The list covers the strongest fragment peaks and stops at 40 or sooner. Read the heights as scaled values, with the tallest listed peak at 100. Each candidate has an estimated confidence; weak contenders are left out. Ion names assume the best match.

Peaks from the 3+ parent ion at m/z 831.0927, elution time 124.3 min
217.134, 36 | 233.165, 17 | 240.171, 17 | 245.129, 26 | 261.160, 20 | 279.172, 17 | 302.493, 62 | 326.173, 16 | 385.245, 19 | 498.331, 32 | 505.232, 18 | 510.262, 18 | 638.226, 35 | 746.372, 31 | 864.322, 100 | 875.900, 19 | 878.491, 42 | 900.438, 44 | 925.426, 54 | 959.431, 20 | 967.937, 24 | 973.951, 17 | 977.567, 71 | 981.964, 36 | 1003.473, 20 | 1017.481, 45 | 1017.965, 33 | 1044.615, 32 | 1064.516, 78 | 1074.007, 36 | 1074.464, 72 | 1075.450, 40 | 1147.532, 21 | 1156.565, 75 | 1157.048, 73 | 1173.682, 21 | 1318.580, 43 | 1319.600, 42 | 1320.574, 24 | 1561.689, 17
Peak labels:
638.23 → y5
864.32 → y7 +PE
1074.46 → y9 +PI
1318.58 → y11 +PF
878.49 → b9
977.57 → b10 +V
1173.68 → b12 +PV
ID: AVVHGILMGVPVPFPIPEPDGC(cys)K
Probability correct: 0.35
Close rivals: something unlisted [0.65]

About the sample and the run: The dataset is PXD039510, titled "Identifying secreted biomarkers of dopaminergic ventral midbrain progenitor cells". The sample was obtained from Homo sapiens. The sample: method: label-free LC-MS/MS, Q Exactive HF-X. The enzyme used for digestion was trypsin. Tandem mass spectra were obtained by HCD.